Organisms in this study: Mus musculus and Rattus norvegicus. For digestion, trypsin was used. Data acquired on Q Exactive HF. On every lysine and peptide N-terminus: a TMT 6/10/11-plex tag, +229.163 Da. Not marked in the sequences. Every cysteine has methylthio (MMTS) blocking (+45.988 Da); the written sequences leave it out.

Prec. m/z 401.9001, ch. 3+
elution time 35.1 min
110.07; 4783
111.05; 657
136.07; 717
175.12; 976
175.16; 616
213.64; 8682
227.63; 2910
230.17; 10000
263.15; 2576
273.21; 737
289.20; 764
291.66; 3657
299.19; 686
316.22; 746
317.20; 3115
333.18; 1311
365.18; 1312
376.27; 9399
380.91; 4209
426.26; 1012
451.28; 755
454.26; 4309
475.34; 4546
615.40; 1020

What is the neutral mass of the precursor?
1202.678 Da, from (m/z − 1.00728) × 3.

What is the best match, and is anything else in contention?
SHAGM[Oxidation]VK - very high, 99%

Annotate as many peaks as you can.
376.27	y1
475.34	y2
317.20	b1
454.26	b2
227.63	b2^2
263.15	b3^2
291.66	b4^2
365.18	b5^2
615.40	y4-CH4SO
289.20	a1
426.26	a2
110.07	immonium H
230.17	whole tag

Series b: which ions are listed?
b1, b2, b3, b4 and b5.

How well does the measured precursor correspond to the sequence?
Since the calculated m/z is 401.9022, the error works out to -5.2 ppm.

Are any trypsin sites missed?
The peptide contains none.